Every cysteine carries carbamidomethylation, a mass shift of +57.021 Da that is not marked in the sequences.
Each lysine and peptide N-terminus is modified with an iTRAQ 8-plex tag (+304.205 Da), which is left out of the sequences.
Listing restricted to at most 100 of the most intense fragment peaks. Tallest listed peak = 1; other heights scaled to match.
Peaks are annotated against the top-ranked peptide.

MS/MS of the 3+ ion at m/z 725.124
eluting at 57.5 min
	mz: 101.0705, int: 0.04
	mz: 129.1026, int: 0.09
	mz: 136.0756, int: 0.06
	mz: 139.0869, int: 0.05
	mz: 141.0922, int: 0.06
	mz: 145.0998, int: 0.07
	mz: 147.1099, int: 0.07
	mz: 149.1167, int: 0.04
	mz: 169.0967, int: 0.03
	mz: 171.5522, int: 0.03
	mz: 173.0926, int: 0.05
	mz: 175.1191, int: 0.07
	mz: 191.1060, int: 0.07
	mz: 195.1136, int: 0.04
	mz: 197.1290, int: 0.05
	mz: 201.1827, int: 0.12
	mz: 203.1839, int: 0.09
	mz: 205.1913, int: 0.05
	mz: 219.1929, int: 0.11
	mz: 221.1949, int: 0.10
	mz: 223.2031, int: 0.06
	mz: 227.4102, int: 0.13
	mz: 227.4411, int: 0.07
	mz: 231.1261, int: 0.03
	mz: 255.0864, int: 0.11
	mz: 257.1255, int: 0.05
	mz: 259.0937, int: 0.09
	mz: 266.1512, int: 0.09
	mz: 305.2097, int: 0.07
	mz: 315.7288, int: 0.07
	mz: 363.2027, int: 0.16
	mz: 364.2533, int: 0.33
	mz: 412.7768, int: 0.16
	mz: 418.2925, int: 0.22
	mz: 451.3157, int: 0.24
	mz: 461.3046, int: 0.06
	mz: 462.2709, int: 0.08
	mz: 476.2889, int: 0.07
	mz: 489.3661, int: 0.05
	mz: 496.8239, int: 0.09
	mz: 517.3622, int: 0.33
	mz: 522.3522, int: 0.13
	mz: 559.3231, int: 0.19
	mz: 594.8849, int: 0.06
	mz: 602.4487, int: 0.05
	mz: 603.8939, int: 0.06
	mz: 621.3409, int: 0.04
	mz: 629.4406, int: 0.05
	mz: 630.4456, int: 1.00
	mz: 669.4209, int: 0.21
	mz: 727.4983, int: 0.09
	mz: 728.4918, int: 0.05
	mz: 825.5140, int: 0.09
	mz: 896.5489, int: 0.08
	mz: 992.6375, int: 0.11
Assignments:
630.4456 b3
517.3622 b2
451.3157 y1
418.2925 b1
669.4209 y3
363.2027 int PPPA
522.3522 y2
992.6375 b7
825.5140 y5
727.4983 b4
896.5489 y6
305.2097 whole tag
602.4487 a3
173.0926 int TA
489.3661 a2
195.1136 int PP
169.0967 int PA
Leading candidate: LVLPPPALTAAGVFAK, probability 0.99
Mods: only the fixed ones
Elemental formula: C90[13C]14H173N23[15N]2O24
Matched intensity: 49%
Cleavages seen: 10 of 15
Measured neutral mass: 2172.350 Da
Residues the ladder does not order: P5-A7, L8-A10, G12-V13

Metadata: Species: Capra hircus. Sample details: strain: Anhui white goat; material: ovary; itraq mix: prepubertal and pubertal ovaries. The proteins underwent trypsin digestion. MS instrument: Q Exactive HF.